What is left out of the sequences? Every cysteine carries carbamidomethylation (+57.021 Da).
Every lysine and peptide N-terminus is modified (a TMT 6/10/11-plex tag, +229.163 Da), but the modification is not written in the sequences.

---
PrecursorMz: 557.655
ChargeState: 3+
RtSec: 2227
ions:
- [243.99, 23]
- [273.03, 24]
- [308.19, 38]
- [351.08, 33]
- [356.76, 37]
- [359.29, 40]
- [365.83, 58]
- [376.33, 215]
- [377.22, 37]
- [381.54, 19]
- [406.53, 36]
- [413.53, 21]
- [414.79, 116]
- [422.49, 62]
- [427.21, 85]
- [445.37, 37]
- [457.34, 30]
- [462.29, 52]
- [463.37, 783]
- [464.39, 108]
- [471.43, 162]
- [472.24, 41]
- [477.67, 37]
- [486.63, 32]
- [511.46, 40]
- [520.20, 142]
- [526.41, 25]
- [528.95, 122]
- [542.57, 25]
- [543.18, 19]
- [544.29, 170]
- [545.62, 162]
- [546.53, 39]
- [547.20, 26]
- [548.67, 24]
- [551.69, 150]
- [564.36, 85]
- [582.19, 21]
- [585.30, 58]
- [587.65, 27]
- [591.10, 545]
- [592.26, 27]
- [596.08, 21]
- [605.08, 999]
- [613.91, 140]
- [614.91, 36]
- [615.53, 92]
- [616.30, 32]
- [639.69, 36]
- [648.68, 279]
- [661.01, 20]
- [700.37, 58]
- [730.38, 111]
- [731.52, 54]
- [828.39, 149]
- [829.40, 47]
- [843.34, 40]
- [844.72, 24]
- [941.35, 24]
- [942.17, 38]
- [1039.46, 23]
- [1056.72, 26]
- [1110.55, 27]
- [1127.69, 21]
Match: LNQDQLDAVS(-h2o)K
Estimated probability: 70%
Fragment assignments: 376.33: y1, 445.37: y2, 544.29: y3, 615.53: y4, 308.19: y4²⁺, 730.38: y5, 365.83: y5²⁺, 457.34: b2, 585.30: b3, 700.37: b4, 828.39: b5, 414.79: b5²⁺, 471.43: b6²⁺, 528.95: b7²⁺, 1127.69: b8, 564.36: b8²⁺, 613.91: b9²⁺, 648.68: b10²⁺, 427.21: y2-H2O, 526.41: y3-H2O, 1039.46: b7-NH3, 1110.55: b8-NH3, 605.08: b9-H2O²⁺, 520.20: b7-H2O²⁺ or b7-NH3²⁺, 551.69: precursor-H2O³⁺, 377.22: y1 isotope, 731.52: y5 isotope, 829.40: b5 isotope

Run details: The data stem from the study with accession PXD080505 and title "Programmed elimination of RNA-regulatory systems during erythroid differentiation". Species listed for the study: Homo sapiens and Mus musculus. The sample: material: sorted blood reticulocytes; method: TMT multiplexed, SPS-MS3 with FAIMS; fraction: BPRP fraction 04. Proteolysis: trypsin. Precursor fragmentation: CID. Low-resolution MS/MS; allow 0.5 m/z on fragment masses.